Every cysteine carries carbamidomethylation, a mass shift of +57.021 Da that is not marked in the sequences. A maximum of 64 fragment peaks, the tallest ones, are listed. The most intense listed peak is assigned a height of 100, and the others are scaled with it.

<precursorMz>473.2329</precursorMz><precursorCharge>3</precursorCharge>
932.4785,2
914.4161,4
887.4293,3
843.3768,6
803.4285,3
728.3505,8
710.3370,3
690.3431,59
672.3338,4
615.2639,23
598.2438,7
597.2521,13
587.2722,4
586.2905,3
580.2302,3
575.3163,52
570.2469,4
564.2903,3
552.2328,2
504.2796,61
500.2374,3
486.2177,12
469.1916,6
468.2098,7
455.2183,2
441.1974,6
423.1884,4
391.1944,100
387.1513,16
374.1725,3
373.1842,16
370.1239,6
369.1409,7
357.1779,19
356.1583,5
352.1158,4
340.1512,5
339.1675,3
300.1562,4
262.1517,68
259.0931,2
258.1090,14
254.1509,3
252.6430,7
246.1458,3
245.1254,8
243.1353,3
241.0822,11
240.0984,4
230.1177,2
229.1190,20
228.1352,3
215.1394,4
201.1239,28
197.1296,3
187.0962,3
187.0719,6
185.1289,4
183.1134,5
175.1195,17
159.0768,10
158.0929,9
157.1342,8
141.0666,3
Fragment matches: y1 175.12; y2 262.15; y3 391.19; y4 504.28; y4++ 252.64; y5 575.32; y6 690.34; y7 803.43; y8 932.48; b2 229.12; b3 357.18; b4 486.22; b5 615.26; b6 728.35; b7 843.38; b8 914.42; y1-NH3 158.09; y2-NH3 245.13; y3-H2O 373.18; y3-NH3 374.17; y3-H2O++ 187.10; y6-H2O 672.33; y10-H2O++ 586.29; b3-H2O 339.17; b3-NH3 340.15; b4-H2O 468.21; b4-NH3 469.19; b5-H2O 597.25; b6-H2O 710.34; a2 201.12; a5 587.27; internal AL-CO 157.13; internal DA-CO 159.08; internal AL 185.13; internal DA 187.07; internal EI-CO 215.14; internal QE-H2O 240.10; internal EE-H2O 241.08; internal EI 243.14; internal QE 258.11; internal EE 259.09; internal IDA 300.16; internal QEE-H2O 369.14; internal QEE 387.15; internal LQEE 500.24
Putative peptide: N(deam)LQEEIDALESR
Conf.: 95%
Formula: C58H96N16O25 | Calculated mass: 1416.6733 Da | Error: +2.5 ppm | Explained intensity: 90% | Order not fixed by the main ion series: N1-L2

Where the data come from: The sample is from Homo sapiens. Digest: trypsin. MS/MS fragmentation: HCD.